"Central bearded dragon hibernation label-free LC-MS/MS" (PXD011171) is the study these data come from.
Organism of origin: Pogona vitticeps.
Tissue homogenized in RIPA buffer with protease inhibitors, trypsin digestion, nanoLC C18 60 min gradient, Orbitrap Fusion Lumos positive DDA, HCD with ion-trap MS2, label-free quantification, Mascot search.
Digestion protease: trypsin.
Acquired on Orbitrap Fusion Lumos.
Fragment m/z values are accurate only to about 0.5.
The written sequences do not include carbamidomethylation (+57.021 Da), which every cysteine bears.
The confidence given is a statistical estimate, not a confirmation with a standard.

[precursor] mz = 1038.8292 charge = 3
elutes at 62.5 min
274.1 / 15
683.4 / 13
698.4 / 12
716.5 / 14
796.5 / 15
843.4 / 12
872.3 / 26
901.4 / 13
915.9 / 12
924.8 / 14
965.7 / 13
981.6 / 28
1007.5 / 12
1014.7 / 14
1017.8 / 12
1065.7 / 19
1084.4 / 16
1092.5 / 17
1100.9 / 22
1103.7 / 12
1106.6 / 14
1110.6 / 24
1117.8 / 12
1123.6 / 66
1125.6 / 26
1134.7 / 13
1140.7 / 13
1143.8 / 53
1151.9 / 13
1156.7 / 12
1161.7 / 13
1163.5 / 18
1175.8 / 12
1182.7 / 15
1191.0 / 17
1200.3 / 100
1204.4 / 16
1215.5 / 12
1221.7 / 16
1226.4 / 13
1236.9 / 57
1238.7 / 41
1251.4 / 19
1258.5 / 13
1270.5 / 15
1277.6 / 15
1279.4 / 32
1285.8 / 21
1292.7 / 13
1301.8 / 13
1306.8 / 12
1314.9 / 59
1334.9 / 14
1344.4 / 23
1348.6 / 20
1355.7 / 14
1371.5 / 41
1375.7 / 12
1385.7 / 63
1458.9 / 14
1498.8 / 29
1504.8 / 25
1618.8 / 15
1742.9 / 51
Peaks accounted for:
y5 683.4
y6 +L 796.5
y8 +GK 981.6
y9 +E 1110.6
y10 +Q 1238.7
y11 +F 1385.7
y12 +L 1498.8
y14 +PF 1742.9
y14++ 872.3
y19++ 1151.9
y20++ +P 1200.3
y22++ +GT 1279.4
y25++ +TEE 1458.9
b7 716.5
b12 1258.5
y10-NH3 1221.7
b7-H2O 698.4
Plausible peptides:
- TPTEEGTPTSEQNPFLFQEGKLFEMTR	0.99
PTMs: none | Elemental formula: C137H208N34O47S | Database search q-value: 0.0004 | Protein's organism: Pogona vitticeps | Precursor neutral mass: 3113.466 Da | Residues the ladder does not order: T1-P2, T3-E5, G6-T7, T9-Q12, P14-F15, G20-K21, F23-R27